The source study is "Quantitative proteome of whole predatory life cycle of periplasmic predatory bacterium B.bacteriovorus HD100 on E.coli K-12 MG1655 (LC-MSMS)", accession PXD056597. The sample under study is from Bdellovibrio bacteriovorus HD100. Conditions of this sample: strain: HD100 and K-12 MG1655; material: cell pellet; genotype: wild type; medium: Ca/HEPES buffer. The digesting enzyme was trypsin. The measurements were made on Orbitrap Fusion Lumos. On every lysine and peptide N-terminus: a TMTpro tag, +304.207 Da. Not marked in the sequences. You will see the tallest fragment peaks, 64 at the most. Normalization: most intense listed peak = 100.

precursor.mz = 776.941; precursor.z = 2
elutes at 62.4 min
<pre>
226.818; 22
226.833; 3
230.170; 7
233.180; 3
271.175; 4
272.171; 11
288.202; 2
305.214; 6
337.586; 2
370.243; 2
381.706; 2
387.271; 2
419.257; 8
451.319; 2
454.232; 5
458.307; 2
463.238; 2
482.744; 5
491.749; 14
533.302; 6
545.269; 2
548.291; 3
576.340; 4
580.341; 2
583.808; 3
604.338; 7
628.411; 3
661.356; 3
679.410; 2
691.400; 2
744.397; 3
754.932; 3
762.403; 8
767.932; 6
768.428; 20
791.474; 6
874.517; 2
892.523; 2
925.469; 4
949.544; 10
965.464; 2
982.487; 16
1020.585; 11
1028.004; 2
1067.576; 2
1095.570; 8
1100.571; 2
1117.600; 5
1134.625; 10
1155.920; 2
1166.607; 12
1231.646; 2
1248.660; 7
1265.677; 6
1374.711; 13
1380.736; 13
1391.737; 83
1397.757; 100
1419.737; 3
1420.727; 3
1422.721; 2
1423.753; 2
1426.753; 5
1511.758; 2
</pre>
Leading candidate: NNAGTYGLAVIR (almost certain, 99%)
PTMs: only the fixed ones | Elemental formula: C62[13C]7H114N18[15N]2O20 | Monoisotopic mass: 1551.8694 Da | Matched intensity: 36% | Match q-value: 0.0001 | Taxon: Bdellovibrio bacteriovorus | Measured neutral mass: 1551.867 Da
Peak annotations:
<pre>
226.818; 22 = n/a
226.833; 3 = n/a
230.170; 7 = n/a
233.180; 3 = n/a
271.175; 4 = y2-NH3
272.171; 11 = n/a
288.202; 2 = y2
305.214; 6 = intact tag
337.586; 2 = n/a
370.243; 2 = y3-NH3
381.706; 2 = n/a
387.271; 2 = y3
419.257; 8 = b1
451.319; 2 = n/a
454.232; 5 = n/a
458.307; 2 = y4
463.238; 2 = n/a
482.744; 5 = n/a
491.749; 14 = n/a
533.302; 6 = b2
545.269; 2 = n/a
548.291; 3 = n/a
576.340; 4 = a3
580.341; 2 = n/a
583.808; 3 = n/a
604.338; 7 = b3
628.411; 3 = y6
661.356; 3 = b4
679.410; 2 = n/a
691.400; 2 = n/a
744.397; 3 = b5-H2O
754.932; 3 = n/a
762.403; 8 = b5
767.932; 6 = precursor-H2O^2
768.428; 20 = precursor-NH3^2
791.474; 6 = y7
874.517; 2 = y8-H2O
892.523; 2 = y8
925.469; 4 = b6
949.544; 10 = y9
965.464; 2 = b7-NH3
982.487; 16 = b7
1020.585; 11 = y10
1028.004; 2 = n/a
1067.576; 2 = a8
1095.570; 8 = b8
1100.571; 2 = n/a
1117.600; 5 = y11-NH3
1134.625; 10 = y11
1155.920; 2 = n/a
1166.607; 12 = b9
1231.646; 2 = n/a
1248.660; 7 = b10-NH3
1265.677; 6 = b10
1374.711; 13 = n/a
1380.736; 13 = n/a
1391.737; 83 = n/a
1397.757; 100 = n/a
1419.737; 3 = n/a
1420.727; 3 = n/a
1422.721; 2 = n/a
1423.753; 2 = n/a
1426.753; 5 = n/a
1511.758; 2 = n/a
</pre>